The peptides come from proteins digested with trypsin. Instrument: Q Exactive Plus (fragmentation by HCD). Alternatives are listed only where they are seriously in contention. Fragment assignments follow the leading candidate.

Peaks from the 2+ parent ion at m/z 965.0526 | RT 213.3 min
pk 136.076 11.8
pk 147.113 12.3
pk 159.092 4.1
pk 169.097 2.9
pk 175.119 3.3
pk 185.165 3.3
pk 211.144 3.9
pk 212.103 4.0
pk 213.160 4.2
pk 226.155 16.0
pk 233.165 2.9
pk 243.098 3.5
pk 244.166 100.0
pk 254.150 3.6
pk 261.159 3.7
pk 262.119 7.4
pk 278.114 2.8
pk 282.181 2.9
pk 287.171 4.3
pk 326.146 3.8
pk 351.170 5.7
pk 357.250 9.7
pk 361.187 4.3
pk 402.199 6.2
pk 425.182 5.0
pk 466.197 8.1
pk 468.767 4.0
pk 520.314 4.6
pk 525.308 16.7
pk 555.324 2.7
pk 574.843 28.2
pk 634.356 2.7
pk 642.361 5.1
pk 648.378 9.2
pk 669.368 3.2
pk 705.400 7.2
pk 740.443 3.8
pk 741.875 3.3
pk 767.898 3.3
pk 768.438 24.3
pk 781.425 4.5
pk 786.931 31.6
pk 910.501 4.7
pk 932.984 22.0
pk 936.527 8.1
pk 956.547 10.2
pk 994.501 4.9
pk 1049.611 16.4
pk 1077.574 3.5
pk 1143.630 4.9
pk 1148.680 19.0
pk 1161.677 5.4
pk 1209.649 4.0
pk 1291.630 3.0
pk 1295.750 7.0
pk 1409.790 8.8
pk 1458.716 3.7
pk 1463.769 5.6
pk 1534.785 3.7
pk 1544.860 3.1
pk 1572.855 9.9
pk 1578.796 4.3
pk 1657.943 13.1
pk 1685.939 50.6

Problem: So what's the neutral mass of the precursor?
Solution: Neutral mass: 1928.091 Da; formula: (m/z − 1.00728) × 2.

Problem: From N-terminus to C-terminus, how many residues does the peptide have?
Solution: Number of residues: 17.

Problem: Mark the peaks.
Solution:
136.076: immonium Y
147.113: y1
169.097: internal-PA
185.165: internal-VI-CO
211.144: internal-LP
213.160: internal-VI
226.155: y2-H2O
244.166: y2
262.119: internal-FN
278.114: internal-NY
282.181: internal-PAL
326.146: b3-NH3
357.250: y3
361.187: internal-VFN
425.182: internal-FNY
468.767: b9++
520.314: y4
525.308: b10++
555.324: b5
574.843: b11++
634.356: y5
642.361: internal-PALVFN
648.378: b12++
669.368: b6
705.400: b13++
740.443: a7
768.438: b7
781.425: y6
786.931: b14++
936.527: b9
956.547: precursor-NH3++
1049.611: b10
1148.680: b11
1161.677: y10
1295.750: b12
1409.790: b13
1544.860: a14
1572.855: b14
1657.943: a15
1685.939: b15

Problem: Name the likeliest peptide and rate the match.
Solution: RGEVINVPALVFNYLPK - 0.99

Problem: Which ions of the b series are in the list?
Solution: b5, b6, b7, b9, b10, b11, b12, b13, b14 and b15.

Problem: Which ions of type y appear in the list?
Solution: y1, y2, y3, y4, y5, y6 and y10.

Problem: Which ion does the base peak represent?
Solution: The m/z 244.166 peak is y2, meaning the last 2 residues (PK), charge 1+.